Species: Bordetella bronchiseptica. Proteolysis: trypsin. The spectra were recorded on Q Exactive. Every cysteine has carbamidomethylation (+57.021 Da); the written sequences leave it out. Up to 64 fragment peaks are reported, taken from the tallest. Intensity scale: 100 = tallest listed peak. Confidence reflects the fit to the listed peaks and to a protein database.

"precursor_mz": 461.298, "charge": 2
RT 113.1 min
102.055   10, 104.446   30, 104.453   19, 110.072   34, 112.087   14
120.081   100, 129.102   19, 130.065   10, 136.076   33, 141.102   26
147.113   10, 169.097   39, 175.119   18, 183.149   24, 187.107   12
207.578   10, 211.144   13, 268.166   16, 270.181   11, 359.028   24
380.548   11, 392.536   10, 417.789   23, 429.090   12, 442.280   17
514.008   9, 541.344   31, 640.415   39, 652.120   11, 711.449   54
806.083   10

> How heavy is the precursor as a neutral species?
Mass (neutral) 920.581 Da, computed as (m/z − 1.00728) × 2.

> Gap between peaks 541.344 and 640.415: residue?
Here the gap is 99.071, a match for valine (V) with its residue mass of 99.068.

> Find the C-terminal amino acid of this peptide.
A, alanine.

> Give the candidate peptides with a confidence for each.
LPAVVVRPA (confidence 0.99)

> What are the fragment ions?
  187.11 y2
  442.28 y4
  541.34 y5
  640.42 y6
  711.45 y7
  211.14 b2
  169.10 y2-H2O
  183.15 a2
  268.17 internal-PAV
  270.18 internal-AVV
  112.09 imm R-NH3

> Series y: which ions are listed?
y2, y4, y5, y6 and y7.